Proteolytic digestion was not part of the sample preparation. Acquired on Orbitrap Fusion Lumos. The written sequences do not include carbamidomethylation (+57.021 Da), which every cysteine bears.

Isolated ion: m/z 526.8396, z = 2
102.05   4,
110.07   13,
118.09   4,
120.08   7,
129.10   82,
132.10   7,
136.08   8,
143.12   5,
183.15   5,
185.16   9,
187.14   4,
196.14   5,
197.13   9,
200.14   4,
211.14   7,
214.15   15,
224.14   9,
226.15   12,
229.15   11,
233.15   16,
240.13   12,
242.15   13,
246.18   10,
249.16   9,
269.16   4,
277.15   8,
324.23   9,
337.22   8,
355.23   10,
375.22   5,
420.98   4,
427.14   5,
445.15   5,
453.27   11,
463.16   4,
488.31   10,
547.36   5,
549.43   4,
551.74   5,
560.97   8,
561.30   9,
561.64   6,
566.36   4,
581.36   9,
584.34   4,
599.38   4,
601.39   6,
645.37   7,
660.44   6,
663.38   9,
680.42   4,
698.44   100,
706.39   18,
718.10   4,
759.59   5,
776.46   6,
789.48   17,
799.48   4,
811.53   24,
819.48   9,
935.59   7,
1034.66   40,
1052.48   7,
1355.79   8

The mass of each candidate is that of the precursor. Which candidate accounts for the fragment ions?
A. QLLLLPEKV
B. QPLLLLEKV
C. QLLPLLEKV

Result: C, QLLPLLEKV.

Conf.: near certain, 99%
Marked peaks:
- imm(E), 102.05
- y1, 118.09
- a2, 214.15
- b2-H2O, 224.14
- y2-NH3, 229.15
- b2, 242.15
- y2, 246.18
- int LLP, 324.23
- b3-H2O, 337.22
- b3, 355.23
- y3, 375.22
- int PLLE, 453.27
- y4, 488.31
- b5-H2O, 547.36
- int PLLEK, 581.36
- y5, 601.39
- b6-H2O, 660.44
- y6, 698.44
- b7-H2O, 789.48
- y7, 811.53
- b8, 935.59